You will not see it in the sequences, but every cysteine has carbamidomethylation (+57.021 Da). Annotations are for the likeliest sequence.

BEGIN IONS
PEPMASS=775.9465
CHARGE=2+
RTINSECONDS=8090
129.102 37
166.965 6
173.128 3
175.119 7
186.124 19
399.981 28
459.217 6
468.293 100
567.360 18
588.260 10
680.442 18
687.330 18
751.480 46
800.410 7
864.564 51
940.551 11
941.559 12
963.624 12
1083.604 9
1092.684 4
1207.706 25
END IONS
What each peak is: 175.119 y1 +R, 468.293 y4 +PPV, 567.360 y5 +V, 680.442 y6 +L, 751.480 y7 +A, 864.564 y8 +I, 963.624 y9 +V, 1092.684 y10 +E, 1207.706 y11 +D, 459.217 b5, 588.260 b6 +E, 687.330 b7 +V, 800.410 b8 +I, 1083.604 b11 +ALV, 186.124 GK internal
Top hit: ASGKDEVIALVPPVR (secure)
Modifications: none
Elemental formula: C69H119N19O21
Calculated monoisotopic mass: 1549.8828 Da
Precursor mass error: -2.8 ppm
Explained intensity: 78%
Bonds covered: 9 of 14
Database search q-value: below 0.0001
Protein match: Large ribosomal subunit assembly factor BipA (typA, Q88CY5)
Protein positions: 548-562
Order not shown by the fragments: A1-K4, P12-V14

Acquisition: Sampled organism(s): Pseudomonas putida KT2440. Recorded for this sample: strain: PaW85 (KT2440 isogenic); material: whole cells; genotype: rluA deletion; medium: M9 glucose + casamino acids; time: mid-log phase. Cleavage enzyme: trypsin. MS/MS acquired on LTQ Orbitrap XL.